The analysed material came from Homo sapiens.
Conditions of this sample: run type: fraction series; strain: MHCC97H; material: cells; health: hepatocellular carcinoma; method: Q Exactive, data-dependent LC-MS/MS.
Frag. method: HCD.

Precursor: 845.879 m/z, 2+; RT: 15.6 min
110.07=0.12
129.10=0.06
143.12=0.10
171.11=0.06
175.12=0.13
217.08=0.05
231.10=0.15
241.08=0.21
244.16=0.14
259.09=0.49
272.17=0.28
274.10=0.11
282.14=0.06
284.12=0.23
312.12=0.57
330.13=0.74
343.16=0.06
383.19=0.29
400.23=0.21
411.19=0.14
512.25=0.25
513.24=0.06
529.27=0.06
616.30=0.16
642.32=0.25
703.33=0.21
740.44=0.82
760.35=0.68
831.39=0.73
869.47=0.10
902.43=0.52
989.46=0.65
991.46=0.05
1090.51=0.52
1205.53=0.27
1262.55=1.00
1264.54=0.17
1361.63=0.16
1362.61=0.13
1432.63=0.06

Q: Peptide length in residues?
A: 17 amino acid residues.

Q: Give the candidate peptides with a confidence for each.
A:
#1 EEAVGDTSAAGSSEQPR (near certain)

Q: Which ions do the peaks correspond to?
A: y1 (175.12), y2 (272.17), y3 (400.23), y4 (529.27), y5 (616.30), y6 (703.33), y7 (760.35), y8 (831.39), y9 (902.43), y10 (989.46), y11 (1090.51), y12 (1205.53), y13 (1262.55), y14 (1361.63), b2 (259.09), b3 (330.13), y4-17 (512.25), b2-18 (241.08), b3-18 (312.12), b4-18 (411.19), a2 (231.10), AV-28 internal (143.12), AV internal (171.11), DT internal (217.08), GDT internal (274.10), AVGD internal (343.16)

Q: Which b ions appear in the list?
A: b2 and b3.

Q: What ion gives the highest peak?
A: The peak at m/z 1262.55 is y13: the last 13 residues (GDTSAAGSSEQPR), charge 1+.